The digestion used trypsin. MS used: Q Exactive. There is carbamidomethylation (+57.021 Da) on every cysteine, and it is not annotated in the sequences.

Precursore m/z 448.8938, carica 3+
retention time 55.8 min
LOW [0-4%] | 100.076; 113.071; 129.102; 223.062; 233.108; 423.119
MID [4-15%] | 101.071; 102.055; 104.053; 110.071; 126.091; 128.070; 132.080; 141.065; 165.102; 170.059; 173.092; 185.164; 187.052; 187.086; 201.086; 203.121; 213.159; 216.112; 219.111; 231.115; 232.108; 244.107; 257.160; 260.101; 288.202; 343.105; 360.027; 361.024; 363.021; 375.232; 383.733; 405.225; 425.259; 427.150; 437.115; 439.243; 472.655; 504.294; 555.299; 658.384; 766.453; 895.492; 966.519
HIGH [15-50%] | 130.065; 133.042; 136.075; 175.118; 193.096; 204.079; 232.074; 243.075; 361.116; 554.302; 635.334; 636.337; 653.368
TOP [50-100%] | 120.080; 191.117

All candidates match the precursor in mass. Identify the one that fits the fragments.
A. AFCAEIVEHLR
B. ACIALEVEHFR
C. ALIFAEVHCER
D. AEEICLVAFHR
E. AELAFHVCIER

(A)

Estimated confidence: 99%
What each peak is:
- 102.055: immonium E
- 110.071: immonium H
- 120.080: immonium F
- 133.042: immonium C(cam)
- 173.092: internal AE-CO
- 175.118: y1
- 185.164: internal IV-CO
- 191.117: a2
- 201.086: internal AE
- 204.079: internal CA-CO
- 213.159: internal IV
- 219.111: b2
- 232.074: internal CA
- 288.202: y2
- 343.105: internal CAE-H2O
- 361.116: internal CAE
- 383.733: y6^2+
- 425.259: y3
- 439.243: y7-H2O^2+
- 554.302: y4
- 636.337: y5-NH3
- 653.368: y5
- 766.453: y6
- 895.492: y7
- 966.519: y8